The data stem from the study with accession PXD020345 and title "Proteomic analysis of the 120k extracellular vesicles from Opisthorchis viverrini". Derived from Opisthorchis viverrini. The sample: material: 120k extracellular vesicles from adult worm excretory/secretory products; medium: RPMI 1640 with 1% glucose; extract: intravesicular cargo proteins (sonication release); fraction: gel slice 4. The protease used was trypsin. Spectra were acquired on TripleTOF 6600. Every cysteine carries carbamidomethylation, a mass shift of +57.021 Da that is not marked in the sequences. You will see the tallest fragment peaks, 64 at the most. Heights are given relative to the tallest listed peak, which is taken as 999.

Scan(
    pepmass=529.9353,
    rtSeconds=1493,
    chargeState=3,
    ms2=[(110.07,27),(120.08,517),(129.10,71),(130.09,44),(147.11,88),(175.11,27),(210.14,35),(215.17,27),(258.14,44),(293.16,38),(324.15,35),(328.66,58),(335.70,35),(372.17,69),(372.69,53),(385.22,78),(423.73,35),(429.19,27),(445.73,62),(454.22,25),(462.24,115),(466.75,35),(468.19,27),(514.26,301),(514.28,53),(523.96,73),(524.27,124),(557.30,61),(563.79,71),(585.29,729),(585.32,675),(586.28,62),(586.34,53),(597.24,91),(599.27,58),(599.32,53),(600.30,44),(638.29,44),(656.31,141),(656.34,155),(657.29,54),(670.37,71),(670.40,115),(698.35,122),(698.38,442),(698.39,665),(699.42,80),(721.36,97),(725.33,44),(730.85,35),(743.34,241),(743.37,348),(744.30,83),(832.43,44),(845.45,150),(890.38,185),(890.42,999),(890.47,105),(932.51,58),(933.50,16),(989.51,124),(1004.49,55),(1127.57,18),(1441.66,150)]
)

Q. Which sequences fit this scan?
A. RLDEAIFSGHWEK
Match confidence: 99%

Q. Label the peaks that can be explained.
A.
147.11 → y1
462.24 → y3
599.27 → y4
656.31 → y5
328.66 → y5 2+
743.34 → y6
372.17 → y6 2+
890.42 → y7
385.22 → b3
514.26 → b4
585.29 → b5
293.16 → b5 2+
698.38 → b6
845.45 → b7
932.51 → b8
466.75 → b8 2+
989.51 → b9
563.79 → b10 2+
1441.66 → b12
721.36 → b12 2+
129.10 → y1-H2O
130.09 → y1-NH3
258.14 → y2-H2O
638.29 → y5-H2O
725.33 → y6-H2O
557.30 → a5
524.27 → precursor-NH3 3+
324.15 → int(HW)
429.19 → int(LDEA)
110.07 → imm H
120.08 → imm F
586.28 → b5 M+1
933.50 → b8 M+1

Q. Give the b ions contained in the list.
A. b3, b4, b5, b6, b7, b8, b9, b10 and b12.